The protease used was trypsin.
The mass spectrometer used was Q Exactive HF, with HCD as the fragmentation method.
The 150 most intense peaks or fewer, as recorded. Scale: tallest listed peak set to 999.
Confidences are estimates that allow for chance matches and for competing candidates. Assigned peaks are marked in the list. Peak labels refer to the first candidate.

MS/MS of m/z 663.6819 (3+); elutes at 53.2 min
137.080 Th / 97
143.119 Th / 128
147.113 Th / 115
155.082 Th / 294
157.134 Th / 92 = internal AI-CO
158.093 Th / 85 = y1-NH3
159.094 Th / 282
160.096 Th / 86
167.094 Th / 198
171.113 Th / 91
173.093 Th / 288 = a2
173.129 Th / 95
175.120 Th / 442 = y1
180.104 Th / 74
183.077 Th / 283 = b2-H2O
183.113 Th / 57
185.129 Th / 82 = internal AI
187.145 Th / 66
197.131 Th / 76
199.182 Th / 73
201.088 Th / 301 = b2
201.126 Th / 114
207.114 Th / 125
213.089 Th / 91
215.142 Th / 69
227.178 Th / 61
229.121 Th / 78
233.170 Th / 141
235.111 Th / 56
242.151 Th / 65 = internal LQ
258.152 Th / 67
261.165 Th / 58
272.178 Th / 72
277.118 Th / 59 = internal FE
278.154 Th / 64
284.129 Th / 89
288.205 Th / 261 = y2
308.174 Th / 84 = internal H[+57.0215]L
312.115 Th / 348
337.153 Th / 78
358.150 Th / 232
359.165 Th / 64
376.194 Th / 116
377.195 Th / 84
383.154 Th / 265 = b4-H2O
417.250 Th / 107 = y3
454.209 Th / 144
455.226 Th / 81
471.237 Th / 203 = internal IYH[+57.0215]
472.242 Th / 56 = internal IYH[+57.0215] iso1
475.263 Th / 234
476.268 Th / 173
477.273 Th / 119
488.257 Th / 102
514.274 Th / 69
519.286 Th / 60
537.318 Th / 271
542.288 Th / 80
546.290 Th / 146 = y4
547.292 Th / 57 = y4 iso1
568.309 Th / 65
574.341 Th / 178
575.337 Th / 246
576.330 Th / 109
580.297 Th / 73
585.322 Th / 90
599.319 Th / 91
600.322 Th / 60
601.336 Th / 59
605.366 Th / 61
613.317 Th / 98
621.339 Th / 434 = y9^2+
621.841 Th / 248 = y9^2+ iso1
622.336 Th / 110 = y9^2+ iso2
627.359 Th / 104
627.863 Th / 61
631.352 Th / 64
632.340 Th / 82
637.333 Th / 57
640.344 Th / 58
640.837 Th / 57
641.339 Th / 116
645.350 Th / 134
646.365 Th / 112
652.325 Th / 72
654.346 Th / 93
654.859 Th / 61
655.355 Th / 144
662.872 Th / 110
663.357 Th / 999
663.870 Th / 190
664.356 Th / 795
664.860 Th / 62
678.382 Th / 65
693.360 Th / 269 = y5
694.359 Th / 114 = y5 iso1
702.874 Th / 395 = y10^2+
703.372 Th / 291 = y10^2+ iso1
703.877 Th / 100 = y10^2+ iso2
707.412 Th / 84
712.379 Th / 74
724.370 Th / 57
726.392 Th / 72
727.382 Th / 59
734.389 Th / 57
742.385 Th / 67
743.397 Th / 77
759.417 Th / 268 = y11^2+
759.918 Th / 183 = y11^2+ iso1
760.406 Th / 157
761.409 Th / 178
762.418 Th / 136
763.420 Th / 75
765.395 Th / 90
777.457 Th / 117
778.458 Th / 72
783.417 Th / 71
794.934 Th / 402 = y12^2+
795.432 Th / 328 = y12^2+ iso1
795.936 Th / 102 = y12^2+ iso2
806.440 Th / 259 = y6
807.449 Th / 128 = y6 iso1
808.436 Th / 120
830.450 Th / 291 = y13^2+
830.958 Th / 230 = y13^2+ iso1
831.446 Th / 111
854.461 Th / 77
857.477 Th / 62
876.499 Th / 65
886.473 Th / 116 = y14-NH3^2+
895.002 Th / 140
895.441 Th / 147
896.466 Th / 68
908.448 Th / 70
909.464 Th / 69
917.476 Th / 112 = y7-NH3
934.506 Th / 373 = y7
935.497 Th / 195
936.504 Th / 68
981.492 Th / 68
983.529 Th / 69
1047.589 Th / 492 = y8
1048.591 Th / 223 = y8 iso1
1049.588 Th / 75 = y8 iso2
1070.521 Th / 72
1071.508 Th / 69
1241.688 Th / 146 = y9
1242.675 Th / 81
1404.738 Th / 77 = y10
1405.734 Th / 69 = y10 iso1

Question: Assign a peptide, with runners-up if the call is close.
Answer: EAEAAIYH[+57.0215]LQLFEELR (prob. 0.90)

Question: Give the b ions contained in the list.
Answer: b2.

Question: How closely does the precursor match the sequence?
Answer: Expected m/z 663.6741; deviation +11.8 ppm.

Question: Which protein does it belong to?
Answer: Pyruvate kinase PKM (PKM, P14618), residues 384 to 399.

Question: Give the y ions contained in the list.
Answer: y1, y2, y3, y4, y5, y6, y7, y8, y9, y10, y11, y12 and y13.